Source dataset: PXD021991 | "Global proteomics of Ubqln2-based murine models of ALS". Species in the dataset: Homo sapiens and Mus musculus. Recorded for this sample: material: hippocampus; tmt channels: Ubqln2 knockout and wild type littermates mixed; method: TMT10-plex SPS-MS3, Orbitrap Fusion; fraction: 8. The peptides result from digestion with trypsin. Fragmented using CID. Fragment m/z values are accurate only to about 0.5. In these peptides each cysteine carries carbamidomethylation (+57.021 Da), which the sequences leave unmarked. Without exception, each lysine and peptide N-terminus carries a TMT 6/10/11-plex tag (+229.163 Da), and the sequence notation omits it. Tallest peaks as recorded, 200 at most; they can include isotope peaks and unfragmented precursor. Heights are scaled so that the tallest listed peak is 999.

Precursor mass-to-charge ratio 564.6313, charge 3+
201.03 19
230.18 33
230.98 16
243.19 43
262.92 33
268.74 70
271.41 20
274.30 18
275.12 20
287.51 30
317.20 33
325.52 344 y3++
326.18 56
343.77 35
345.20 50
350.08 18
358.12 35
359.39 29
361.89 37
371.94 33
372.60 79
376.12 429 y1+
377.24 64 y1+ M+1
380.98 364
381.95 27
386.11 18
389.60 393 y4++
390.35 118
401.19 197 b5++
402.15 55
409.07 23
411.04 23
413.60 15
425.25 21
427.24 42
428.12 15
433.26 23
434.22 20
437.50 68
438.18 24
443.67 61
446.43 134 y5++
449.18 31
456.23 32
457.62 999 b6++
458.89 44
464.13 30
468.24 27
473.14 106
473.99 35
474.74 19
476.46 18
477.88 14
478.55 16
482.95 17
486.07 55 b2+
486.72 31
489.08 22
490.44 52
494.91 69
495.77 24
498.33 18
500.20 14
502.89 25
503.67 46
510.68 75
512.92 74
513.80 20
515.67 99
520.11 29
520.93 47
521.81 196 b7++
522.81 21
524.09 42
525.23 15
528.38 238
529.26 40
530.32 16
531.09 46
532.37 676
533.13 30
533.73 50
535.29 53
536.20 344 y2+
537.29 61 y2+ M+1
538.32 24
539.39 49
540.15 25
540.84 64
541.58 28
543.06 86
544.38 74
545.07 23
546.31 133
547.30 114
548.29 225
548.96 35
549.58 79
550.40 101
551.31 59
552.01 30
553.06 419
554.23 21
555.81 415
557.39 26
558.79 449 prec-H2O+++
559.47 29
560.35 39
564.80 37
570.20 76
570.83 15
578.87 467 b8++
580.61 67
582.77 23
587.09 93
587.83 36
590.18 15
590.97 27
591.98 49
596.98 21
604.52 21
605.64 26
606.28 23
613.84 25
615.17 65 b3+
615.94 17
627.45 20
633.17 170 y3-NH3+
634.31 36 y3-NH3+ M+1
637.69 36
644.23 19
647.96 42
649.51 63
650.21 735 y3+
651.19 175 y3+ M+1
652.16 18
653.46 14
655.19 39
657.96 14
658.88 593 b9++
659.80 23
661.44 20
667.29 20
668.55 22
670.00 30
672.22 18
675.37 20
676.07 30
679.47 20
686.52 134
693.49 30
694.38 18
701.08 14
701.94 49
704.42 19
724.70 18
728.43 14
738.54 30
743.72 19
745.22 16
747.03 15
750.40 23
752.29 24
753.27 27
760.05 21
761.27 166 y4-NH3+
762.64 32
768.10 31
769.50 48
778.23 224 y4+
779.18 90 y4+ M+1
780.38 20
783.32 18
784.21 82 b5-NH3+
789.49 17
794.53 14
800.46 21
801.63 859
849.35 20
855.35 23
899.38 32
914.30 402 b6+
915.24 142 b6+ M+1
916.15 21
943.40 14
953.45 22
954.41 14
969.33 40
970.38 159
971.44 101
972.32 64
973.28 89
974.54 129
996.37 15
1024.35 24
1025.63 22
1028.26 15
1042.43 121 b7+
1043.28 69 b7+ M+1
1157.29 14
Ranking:
1. QQEADIQNCK	99%
Modified residues: only the fixed ones
Elemental formula: C64[13C]8H120N18[15N]2O24S
Theoretical neutral mass: 1690.8714 Da
Matched intensity: 43%
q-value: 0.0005
Species: Mus musculus
Measured neutral mass: 1690.872 Da